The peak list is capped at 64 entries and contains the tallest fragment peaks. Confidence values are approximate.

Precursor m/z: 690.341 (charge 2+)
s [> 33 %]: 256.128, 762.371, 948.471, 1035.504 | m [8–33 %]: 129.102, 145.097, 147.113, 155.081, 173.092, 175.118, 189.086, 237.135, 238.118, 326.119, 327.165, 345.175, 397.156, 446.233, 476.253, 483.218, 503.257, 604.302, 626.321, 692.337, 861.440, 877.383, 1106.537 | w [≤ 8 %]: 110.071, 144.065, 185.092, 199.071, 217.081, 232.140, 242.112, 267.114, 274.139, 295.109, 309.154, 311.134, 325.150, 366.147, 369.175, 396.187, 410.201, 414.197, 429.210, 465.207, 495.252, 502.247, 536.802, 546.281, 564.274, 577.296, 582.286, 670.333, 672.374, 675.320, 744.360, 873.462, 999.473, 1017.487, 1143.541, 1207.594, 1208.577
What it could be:
#1 ATTASSVASTGPSSR (prob. 99%)
Modified residues: none; Molecular formula: C54H94N18O24; Calculated mass: 1378.6688 Da; Matched intensity: 63%; Precursor neutral mass: 1378.667 Da; Order taken from the database: A1-T2, A8-S9, P12-S14
Fragment annotation: 175.118 (y1) | 446.233 (y4) | 503.257 (y5) | 604.302 (y6) | 762.371 (y8) | 861.440 (y9) | 948.471 (y10) | 1035.504 (y11) | 1106.537 (y12) | 1207.594 (y13) | 173.092 (b2) | 274.139 (b3) | 345.175 (b4) | 429.210 (y4-17) | 744.360 (y8-18) | 1017.487 (y11-18) | 155.081 (b2-18) | 256.128 (b3-18) | 327.165 (b4-18) | 414.197 (b5-18) | 145.097 (a2) | 185.092 (internal PS) | 189.086 (internal ST) | 242.112 (internal GPS)

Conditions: The study's record names Macaca mulatta and Rattus norvegicus. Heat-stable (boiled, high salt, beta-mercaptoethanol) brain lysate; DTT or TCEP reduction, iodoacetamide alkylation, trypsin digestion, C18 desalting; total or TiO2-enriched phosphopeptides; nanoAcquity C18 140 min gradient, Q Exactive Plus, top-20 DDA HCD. Digest: trypsin.